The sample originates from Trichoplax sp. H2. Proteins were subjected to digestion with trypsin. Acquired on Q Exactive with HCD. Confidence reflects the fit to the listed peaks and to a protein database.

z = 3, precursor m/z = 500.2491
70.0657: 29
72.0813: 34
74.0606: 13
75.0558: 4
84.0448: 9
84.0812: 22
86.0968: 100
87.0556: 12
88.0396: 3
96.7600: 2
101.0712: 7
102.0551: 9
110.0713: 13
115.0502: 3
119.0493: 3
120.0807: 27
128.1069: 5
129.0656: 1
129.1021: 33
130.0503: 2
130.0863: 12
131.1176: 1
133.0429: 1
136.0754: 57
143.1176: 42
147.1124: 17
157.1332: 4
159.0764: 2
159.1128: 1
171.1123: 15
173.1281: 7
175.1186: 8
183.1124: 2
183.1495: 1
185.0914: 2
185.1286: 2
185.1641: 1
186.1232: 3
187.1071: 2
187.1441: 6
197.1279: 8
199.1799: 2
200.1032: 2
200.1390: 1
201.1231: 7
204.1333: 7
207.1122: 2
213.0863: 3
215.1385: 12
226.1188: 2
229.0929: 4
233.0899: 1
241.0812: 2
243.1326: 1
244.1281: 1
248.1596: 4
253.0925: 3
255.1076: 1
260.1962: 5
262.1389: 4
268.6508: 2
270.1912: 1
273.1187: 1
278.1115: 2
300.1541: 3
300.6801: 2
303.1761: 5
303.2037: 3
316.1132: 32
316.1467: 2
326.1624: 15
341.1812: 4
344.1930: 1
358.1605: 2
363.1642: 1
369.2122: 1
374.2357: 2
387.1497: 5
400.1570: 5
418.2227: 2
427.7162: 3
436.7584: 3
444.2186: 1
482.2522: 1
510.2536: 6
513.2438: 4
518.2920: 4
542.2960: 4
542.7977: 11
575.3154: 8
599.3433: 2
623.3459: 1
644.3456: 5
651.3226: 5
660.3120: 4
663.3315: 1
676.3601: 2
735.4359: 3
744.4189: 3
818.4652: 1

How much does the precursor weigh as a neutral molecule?
By the relation M = (m/z − 1.00728) × 3, M is 1497.725 Da.

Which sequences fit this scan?
FDHIFYTGGSAVGK - 99%

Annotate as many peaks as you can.
147.1124 = y1 | 74.0606 = y1 2+ | 204.1333 = y2 | 303.2037 = y3 | 374.2357 = y4 | 518.2920 = y6 | 575.3154 = y7 | 676.3601 = y8 | 400.1570 = b3 | 513.2438 = b4 | 660.3120 = b5 | 129.1021 = y1-H2O | 130.0863 = y1-NH3 | 186.1232 = y2-H2O | 187.1071 = y2-NH3 | 87.0556 = int GG-CO | 115.0502 = int GG | 143.1176 = int AV-CO | 159.0764 = int TG | 171.1123 = int AV | 253.0925 = int DH | 273.1187 = int GGSA | 72.0813 = Imm-V | 84.0812 = Imm-K-NH3 | 86.0968 = Imm-L/I | 88.0396 = Imm-D | 110.0713 = Imm-H | 120.0807 = Imm-F | 136.0754 = Imm-Y

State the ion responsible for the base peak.
The signal at m/z 86.0968 is annotated Imm-L/I: the immonium ion of leucine or isoleucine.